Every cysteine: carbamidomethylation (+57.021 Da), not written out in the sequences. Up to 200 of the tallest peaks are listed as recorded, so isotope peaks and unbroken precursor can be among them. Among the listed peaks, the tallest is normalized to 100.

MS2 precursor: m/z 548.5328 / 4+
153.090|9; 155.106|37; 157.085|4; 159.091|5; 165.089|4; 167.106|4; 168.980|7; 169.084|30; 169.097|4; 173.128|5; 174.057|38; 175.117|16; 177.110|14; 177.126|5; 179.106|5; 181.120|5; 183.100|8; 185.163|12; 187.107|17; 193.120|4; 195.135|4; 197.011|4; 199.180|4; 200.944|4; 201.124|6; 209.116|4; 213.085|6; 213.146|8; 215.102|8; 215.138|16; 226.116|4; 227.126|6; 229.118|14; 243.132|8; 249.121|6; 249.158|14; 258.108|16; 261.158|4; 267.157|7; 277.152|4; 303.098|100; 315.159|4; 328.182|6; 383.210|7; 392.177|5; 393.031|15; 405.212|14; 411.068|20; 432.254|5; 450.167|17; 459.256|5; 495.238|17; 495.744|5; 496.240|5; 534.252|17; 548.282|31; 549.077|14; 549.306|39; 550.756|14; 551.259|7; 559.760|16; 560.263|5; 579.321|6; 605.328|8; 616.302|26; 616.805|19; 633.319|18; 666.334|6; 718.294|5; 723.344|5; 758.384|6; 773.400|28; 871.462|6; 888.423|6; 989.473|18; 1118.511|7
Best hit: YLQEVIDVLETDGHFREK [0.99]
Mods: none
Elemental formula: C98H151N25O32
Precursor error: +2.9 ppm
Protein match: Nucleobindin-1 (NUCB1, F6ZVE3)
Protein's organism: Macaca mulatta
Neutral mass: 2190.102 Da
Ions assigned: a2 (249.158), b2 (277.152), internal-VID (328.182), b3 (405.212), y3 (432.254), y8^2 (495.238), y8^2+i (495.744), b4 (534.252), y9-H2O^2 (550.756), y9-H2O^2+i (551.259), y9^2 (559.760), y9^2+i (560.263), y4 (579.321), a5 (605.328), y10^2 (616.302), y10^2+i (616.805), b5 (633.319), y12^2 (723.344), y6 (773.400), y7 (888.423), y8 (989.473), y9 (1118.511)

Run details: The study covers Macaca mulatta and Rattus norvegicus. For digestion, trypsin was used. Measurements were performed with Q Exactive as the instrument.